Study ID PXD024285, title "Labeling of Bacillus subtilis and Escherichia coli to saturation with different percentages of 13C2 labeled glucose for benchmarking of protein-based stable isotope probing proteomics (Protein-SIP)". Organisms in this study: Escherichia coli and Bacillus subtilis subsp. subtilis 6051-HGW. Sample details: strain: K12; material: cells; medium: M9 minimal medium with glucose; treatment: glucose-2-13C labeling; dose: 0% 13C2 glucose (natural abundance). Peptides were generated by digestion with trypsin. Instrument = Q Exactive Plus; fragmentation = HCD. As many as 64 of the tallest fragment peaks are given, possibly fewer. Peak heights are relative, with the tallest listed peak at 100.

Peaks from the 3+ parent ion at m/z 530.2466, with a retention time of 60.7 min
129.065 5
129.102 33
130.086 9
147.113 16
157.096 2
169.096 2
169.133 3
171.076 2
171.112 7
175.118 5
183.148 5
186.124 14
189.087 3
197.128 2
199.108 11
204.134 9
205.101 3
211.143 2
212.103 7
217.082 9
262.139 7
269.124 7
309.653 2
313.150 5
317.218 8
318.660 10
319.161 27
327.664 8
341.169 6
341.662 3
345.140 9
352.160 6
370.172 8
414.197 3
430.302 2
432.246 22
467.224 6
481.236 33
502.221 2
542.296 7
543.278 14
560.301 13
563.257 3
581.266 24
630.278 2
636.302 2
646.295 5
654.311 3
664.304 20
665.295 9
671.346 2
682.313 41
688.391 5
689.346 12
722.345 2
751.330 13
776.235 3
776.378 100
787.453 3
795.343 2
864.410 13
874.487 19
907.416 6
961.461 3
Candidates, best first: {"TPNPGNTMSEQLGDK": 0.99}
Modifications: none
Calculated monoisotopic mass: 1587.7199 Da
Share of listed intensity explained: 66%
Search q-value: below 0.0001
Residues whose order the peaks leave open: T1-P2, P4-G5
Peak labels:
129.065 5 unknown
129.102 33 y1-H2O
130.086 9 y1-NH3
147.113 16 y1
157.096 2 unknown
169.096 2 unknown
169.133 3 unknown
171.076 2 unknown
171.112 7 a2
175.118 5 unknown
183.148 5 unknown
186.124 14 unknown
189.087 3 int SE-CO
197.128 2 unknown
199.108 11 b2
204.134 9 unknown
205.101 3 unknown
211.143 2 unknown
212.103 7 int PN
217.082 9 int SE
262.139 7 y2
269.124 7 int NPG
309.653 2 unknown
313.150 5 b3
317.218 8 unknown
318.660 10 unknown
319.161 27 y3
327.664 8 unknown
341.169 6 unknown
341.662 3 unknown
345.140 9 int SEQ
352.160 6 unknown
370.172 8 int PGNT
414.197 3 int QLGD
430.302 2 unknown
432.246 22 y4
467.224 6 b5
481.236 33 unknown
502.221 2 unknown
542.296 7 y5-H2O
543.278 14 y5-NH3
560.301 13 y5
563.257 3 b6-H2O
581.266 24 b6
630.278 2 y12-NH3^2
636.302 2 unknown
646.295 5 unknown
654.311 3 unknown
664.304 20 b7-H2O
665.295 9 unknown
671.346 2 unknown
682.313 41 b7
688.391 5 unknown
689.346 12 y6
722.345 2 unknown
751.330 13 unknown
776.235 3 unknown
776.378 100 y7
787.453 3 unknown
795.343 2 b8-H2O
864.410 13 unknown
874.487 19 unknown
907.416 6 y8
961.461 3 unknown
Looks chimeric with: VPLDDC(+57.02)TIK (2+, m/z 530.77): b2 197.128, y5 636.302, y6 751.330, y7 864.410, y8 961.461